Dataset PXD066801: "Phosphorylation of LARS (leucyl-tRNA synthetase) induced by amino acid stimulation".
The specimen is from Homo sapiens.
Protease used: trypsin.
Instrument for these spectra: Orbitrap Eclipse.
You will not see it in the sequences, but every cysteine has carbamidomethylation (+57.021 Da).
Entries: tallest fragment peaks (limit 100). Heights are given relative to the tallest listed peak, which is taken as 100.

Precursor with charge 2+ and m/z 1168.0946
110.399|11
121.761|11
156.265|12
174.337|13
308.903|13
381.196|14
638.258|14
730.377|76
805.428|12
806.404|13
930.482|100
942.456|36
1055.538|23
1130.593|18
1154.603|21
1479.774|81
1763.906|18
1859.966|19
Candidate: TSLSSPPWPEVVLPDPVEETR
Chance of being right: 0.90
Other candidates: -
Modifications: none; Theoretical neutral mass: 2334.1743 Da; Explained intensity: 73%; From protein: Large ribosomal subunit protein bL21m (MRPL21, Q7Z2W9); Species: Homo sapiens; Observed mass: 2334.175 Da
Explained peaks:
  381.196 internal PPW
  730.377 y6
  930.482 y16^2+
  942.456 y8
  1055.538 y9
  1154.603 y10
  1479.774 y13
  1859.966 y16